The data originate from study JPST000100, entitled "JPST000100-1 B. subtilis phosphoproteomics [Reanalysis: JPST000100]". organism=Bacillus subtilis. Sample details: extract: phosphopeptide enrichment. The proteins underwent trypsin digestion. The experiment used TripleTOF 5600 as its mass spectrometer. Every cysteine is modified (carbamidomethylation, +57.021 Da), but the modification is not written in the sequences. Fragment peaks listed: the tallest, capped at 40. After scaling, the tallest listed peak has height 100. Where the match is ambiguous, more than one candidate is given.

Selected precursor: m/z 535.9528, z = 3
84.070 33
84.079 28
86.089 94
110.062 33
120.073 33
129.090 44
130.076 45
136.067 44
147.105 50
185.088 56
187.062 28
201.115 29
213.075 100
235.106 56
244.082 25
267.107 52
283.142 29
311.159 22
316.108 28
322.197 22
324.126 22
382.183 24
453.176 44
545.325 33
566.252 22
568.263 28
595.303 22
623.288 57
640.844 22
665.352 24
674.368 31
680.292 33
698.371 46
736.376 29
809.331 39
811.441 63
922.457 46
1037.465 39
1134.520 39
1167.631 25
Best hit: LPDIGEGIHEGEIVK
Match probability: 90%
Competing matches: none close
Mods: none | Formula: C71H116N18O24 | Theoretical neutral mass: 1604.8410 Da | Error: -2.7 ppm | Protein's organism: Bacillus subtilis | Observed mass: 1604.837 Da | Residues the ladder does not order: L1-P2, I4-I8, G11-K15
Assignments: {"y5": 545.325, "y6": 674.368, "y7": 811.441, "y12++": 640.844, "y13++": 698.371}